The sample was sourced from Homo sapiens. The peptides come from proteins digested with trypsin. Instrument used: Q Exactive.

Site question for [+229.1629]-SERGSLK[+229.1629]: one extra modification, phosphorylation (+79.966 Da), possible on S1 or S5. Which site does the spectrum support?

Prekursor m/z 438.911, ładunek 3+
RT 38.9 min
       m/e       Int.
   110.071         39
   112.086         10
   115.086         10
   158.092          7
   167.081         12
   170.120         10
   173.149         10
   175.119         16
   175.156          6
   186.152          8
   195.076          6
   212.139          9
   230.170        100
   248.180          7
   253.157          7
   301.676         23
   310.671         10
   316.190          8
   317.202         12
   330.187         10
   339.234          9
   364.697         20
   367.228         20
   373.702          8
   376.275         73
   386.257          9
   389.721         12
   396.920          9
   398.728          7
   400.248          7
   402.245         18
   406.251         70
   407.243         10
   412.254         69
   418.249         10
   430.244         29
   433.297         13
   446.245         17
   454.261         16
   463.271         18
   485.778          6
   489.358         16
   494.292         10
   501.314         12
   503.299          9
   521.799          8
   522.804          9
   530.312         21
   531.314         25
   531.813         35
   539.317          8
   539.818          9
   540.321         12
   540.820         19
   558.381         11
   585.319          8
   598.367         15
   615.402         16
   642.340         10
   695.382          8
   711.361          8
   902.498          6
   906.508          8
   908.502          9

The assignment to S5 agrees with b3++ at 301.676, b1 at 317.202 and b2 at 446.245, while the assignment to S1 does not. Localized to S5: [+229.1629]-SERGS[+79.9663]LK[+229.1629].

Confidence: 99%
Explained peaks:
| m/z | ion |
|---|---|
| 112.09 | imm R-NH3 |
| 230.17 | whole tag |
| 301.68 | b3++ |
| 317.20 | b1 |
| 330.19 | b4++ |
| 364.70 | b5-H3PO4++ |
| 376.28 | y1 |
| 386.26 | y5-H3PO4++ |
| 406.25 | parent-H3PO4+++ |
| 418.25 | a2 |
| 446.25 | b2 |
| 489.36 | y2 |
| 558.38 | y3-H3PO4 |
| 585.32 | b3-NH3 |
| 615.40 | y4-H3PO4 |
| 642.34 | b4-NH3 |